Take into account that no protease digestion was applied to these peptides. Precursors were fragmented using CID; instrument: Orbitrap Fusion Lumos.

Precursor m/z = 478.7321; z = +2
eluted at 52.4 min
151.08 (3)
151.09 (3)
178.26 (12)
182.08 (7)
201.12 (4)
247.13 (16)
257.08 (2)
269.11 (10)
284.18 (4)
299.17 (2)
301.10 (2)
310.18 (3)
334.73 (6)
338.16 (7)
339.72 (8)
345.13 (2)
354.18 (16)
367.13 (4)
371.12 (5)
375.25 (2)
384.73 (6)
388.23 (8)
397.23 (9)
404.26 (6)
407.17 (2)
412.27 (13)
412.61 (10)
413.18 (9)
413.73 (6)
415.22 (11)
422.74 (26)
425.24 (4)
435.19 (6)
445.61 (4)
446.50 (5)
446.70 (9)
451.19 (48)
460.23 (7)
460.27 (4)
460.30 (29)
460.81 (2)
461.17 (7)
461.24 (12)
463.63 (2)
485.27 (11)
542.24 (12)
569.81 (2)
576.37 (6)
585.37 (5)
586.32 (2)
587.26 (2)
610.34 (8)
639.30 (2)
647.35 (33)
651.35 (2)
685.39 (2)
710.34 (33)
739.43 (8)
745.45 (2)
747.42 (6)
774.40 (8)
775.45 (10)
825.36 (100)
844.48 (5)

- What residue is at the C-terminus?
  Leucine or isoleucine, symbol L/I.

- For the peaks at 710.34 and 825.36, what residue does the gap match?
  Observed 115.02, residue mass 115.03, matched to aspartate (D).

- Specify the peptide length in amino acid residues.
  Length: 9 residues.

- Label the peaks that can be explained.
  247.13 = y2, 415.22 = y4, 542.24 = b5, 639.30 = b6, 710.34 = b7, 825.36 = b8

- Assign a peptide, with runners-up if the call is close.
  IPESDPADL, 0.95
Apparently also in the isolation window: NAISVTTSY (2+, m/z 478.24): 182.08 = y1, 269.11 = y2, 299.17 = b3, 485.27 = b5, 586.32 = b6, 774.40 = b8